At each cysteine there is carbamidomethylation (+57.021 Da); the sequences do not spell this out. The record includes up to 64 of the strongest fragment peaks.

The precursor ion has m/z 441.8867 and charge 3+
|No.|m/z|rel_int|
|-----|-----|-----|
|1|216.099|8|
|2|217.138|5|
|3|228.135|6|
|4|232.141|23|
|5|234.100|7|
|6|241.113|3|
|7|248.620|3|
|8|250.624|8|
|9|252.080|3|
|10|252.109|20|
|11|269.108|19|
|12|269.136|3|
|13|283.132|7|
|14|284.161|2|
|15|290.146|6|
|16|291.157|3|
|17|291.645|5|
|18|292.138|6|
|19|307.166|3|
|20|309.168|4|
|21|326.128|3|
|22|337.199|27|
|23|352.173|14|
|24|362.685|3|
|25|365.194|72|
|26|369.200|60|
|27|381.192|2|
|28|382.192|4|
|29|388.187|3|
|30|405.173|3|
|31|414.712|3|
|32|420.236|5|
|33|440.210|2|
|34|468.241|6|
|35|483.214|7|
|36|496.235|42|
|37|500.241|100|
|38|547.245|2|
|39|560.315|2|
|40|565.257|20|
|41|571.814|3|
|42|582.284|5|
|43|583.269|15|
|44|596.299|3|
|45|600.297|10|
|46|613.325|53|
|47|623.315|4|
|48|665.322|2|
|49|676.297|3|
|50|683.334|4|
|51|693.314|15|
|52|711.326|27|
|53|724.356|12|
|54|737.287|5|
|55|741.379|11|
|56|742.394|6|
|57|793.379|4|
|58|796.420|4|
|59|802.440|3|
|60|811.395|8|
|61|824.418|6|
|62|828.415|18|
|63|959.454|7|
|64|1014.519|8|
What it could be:
1. HGGIMSQIMHGR: 0.99
Modified residues: none
Chemical formula: C54H90N20O15S2
Calculated mass: 1322.6336 Da
Precursor error: +3.5 ppm
Intensity explained: 86%
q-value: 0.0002
Peak assignments: 216.099: internal SQ, 228.135: internal GGI, 232.141: y2, 234.100: b3-H2O, 241.113: internal MH-CO, 248.620: b5^2, 250.624: y4^2, 252.109: b3, 269.108: internal MH, 283.132: b6-H2O^2, 292.138: b6^2, 307.166: y5^2, 326.128: internal MHG, 337.199: a4, 352.173: y3-NH3, 362.685: y6-NH3^2, 365.194: b4, 369.200: y3, 382.192: internal IMH, 414.712: y7^2, 468.241: a5, 483.214: y4-NH3, 496.235: b5, 500.241: y4, 565.257: b6-H2O, 583.269: b6, 596.299: y5-NH3, 613.325: y5, 683.334: a7, 693.314: b7-H2O, 711.326: b7, 724.356: y6-NH3, 741.379: y6, 796.420: a8, 811.395: y7-NH3, 824.418: b8, 828.415: y7, 959.454: y8

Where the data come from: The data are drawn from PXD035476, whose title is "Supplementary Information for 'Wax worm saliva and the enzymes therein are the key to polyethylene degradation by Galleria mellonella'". Derived from Galleria mellonella. Conditions of this sample: material: saliva; time: larva; medium: beeswax. Proteolysis was carried out with trypsin. Run on Q Exactive HF.